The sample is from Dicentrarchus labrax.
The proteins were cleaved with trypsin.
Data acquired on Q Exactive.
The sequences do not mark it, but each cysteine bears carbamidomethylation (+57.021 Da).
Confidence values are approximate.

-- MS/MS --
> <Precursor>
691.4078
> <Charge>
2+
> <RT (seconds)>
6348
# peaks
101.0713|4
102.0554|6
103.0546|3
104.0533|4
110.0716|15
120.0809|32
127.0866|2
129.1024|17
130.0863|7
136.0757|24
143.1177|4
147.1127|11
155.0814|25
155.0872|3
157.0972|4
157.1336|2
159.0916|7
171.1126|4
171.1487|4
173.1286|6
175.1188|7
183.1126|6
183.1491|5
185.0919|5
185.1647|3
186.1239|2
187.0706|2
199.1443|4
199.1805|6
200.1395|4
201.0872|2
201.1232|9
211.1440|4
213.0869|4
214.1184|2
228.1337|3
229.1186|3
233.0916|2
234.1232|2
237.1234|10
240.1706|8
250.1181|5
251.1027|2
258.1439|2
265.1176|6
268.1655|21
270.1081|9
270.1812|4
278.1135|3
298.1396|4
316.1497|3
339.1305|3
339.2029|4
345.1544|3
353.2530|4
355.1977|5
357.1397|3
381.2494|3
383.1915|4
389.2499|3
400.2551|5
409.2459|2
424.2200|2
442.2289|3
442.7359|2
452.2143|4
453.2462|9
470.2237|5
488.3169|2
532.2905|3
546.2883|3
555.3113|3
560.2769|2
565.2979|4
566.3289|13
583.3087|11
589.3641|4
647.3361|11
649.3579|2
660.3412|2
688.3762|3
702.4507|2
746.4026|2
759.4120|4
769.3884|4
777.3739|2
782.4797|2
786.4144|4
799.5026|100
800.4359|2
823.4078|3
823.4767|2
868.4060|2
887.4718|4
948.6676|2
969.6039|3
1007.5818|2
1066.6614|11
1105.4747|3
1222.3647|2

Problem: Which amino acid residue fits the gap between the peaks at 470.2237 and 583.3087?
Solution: The gap comes to 113.0850. The residue that fits is leucine or isoleucine (L/I), residue mass 113.0841.

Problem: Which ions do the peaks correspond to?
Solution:
175.1188 → y1 +R
389.2499 → y3 +LT
488.3169 → y4 +V
589.3641 → y5 +T
702.4507 → y6 +I
799.5026 → y7 +P
400.2551 → y7++
969.6039 → y9 +GI
1066.6614 → y10 +P
201.1232 → b2 +LS
316.1497 → b3 +D
470.2237 → b5 +PG
583.3087 → b6 +I
782.4797 → y7-NH3
183.1126 → b2-H2O
298.1396 → b3-H2O
452.2143 → b5-H2O
565.2979 → b6-H2O
173.1286 → a2
442.2289 → a5
555.3113 → a6
268.1655 → internal-PGI
270.1081 → internal-DPG
357.1397 → internal-SDPG
381.2494 → internal-GIPI
383.1915 → internal-DPGI

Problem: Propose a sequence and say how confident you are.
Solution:
1) LSDPGIPITVLTR | high, 99%